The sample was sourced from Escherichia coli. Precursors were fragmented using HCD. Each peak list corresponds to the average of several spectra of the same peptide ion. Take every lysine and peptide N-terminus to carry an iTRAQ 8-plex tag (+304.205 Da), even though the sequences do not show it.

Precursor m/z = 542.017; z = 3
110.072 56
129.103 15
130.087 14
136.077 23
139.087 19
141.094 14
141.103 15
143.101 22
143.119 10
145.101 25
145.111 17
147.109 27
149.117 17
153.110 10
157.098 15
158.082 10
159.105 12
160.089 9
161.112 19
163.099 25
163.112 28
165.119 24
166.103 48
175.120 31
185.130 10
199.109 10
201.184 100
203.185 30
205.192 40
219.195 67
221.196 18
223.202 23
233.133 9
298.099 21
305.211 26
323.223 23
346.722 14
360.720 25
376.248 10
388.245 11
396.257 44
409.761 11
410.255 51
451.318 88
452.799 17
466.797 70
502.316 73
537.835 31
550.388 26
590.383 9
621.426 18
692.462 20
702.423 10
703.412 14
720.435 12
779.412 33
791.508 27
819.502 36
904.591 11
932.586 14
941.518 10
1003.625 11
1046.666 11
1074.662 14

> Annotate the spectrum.
* 305.211 = whole tag
* 360.720 = b4^2+
* 410.255 = b5^2+
* 451.318 = y1
* 466.797 = b6^2+
* 502.316 = b7^2+
* 537.835 = b8^2+
* 550.388 = y2
* 621.426 = y3
* 692.462 = y4
* 702.423 = b4-H2O
* 703.412 = b4-NH3
* 720.435 = b4
* 791.508 = a5
* 819.502 = b5
* 904.591 = a6
* 932.586 = b6
* 1003.625 = b7
* 1046.666 = a8
* 1074.662 = b8

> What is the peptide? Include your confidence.
1. RTGTVLAAVK [firm]

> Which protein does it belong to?
tRNA-modifying protein YgfZ (ygfZ, P0ADE8), residues 275 to 284.

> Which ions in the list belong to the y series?
y1, y2, y3 and y4.